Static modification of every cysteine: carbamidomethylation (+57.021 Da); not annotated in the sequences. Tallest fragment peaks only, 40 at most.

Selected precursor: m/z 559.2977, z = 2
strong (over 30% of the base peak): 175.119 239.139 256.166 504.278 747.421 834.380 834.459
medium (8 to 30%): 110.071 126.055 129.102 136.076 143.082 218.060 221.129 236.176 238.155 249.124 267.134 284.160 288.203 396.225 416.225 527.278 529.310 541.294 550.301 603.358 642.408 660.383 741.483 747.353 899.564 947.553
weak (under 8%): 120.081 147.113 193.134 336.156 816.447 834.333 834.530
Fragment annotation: 175.119 (y1+ +R), 288.203 (y2+ +I), 504.278 (y4+ +SE), 284.160 (b2+ +[Acetyl]-QL), 267.134 (b2-NH3+), 143.082 (a1+), 256.166 (a2+)
Likeliest peptide: [Acetyl]-QLSSGVSEIR
Certainty: 99%
Intensity explained: 22% | Backbone bonds with an ion: 4 of 9 | Protein match: Heat shock protein beta-1 (HSPB1, P04792) | Species: Homo sapiens | Precursor neutral mass: 1116.581 Da | Residues the ladder does not order: Q1-L2, S3-V6, S7-E8

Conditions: The sample was taken from Homo sapiens. Sample details: clinical group: histologically normal; time: adult; material: adrenal gland; extract: SDS-PAGE gel protein fractionation; method: gel fractionation, LTQ Orbitrap Elite; fraction: 19. Digest: trypsin. Acquired with HCD fragmentation.